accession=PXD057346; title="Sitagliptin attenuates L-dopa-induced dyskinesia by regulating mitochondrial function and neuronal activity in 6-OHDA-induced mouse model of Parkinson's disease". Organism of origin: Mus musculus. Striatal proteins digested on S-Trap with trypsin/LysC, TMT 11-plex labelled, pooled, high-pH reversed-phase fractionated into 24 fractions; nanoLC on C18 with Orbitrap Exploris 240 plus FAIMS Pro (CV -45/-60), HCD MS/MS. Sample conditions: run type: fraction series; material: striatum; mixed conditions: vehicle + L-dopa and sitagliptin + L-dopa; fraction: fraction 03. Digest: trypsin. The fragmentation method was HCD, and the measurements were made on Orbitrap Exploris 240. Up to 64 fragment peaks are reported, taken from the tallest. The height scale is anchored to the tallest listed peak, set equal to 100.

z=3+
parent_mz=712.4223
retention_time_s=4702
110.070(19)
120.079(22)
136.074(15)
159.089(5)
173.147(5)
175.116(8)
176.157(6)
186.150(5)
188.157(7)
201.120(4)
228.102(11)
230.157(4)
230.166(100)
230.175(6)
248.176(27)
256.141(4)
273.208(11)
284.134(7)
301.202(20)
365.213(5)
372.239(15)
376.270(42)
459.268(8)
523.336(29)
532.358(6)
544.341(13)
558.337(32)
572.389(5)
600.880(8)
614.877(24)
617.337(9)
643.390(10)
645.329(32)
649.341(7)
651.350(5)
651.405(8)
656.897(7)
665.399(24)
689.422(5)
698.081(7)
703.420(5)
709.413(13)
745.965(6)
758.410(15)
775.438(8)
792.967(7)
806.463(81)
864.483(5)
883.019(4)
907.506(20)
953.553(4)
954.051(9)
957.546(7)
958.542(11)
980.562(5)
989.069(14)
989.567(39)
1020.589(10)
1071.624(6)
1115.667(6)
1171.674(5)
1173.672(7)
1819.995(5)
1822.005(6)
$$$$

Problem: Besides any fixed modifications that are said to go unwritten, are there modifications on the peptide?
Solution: Yes. Modification entry: a TMT 6/10/11-plex tag on the N-terminus, a TMT 6/10/11-plex tag on K7 and a TMT 6/10/11-plex tag on K13.

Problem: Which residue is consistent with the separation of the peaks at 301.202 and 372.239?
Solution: Measured gap 71.037 versus residue mass 71.037: a match to alanine (A).

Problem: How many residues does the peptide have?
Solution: Its length is 13 residues.

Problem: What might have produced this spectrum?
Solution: (tmt)-AASGEIK(tmt)LTPWFK(tmt) (almost certain)

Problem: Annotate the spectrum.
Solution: 376.270 -> y1, 523.336 -> y2, 709.413 -> y3, 806.463 -> y4, 907.506 -> y5, 1020.589 -> y6, 689.422 -> y7(2+), 745.965 -> y8(2+), 301.202 -> b1, 372.239 -> b2, 459.268 -> b3, 645.329 -> b5, 758.410 -> b6, 1115.667 -> b7, 558.337 -> b7(2+), 614.877 -> b8(2+), 665.399 -> b9(2+), 273.208 -> a1, 617.337 -> a5, 256.141 -> internal PW-CO, 284.134 -> internal PW, 572.389 -> internal K(tmt)LT, 120.079 -> immonium F, 159.089 -> immonium W, 230.166 -> intact tag

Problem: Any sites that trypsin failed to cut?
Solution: 1 left uncut: after K7.

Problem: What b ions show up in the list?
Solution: b1, b2, b3, b5, b6, b7, b8 and b9.

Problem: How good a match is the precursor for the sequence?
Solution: Compared with the calculated m/z (712.4326), the error amounts to -14.4 ppm.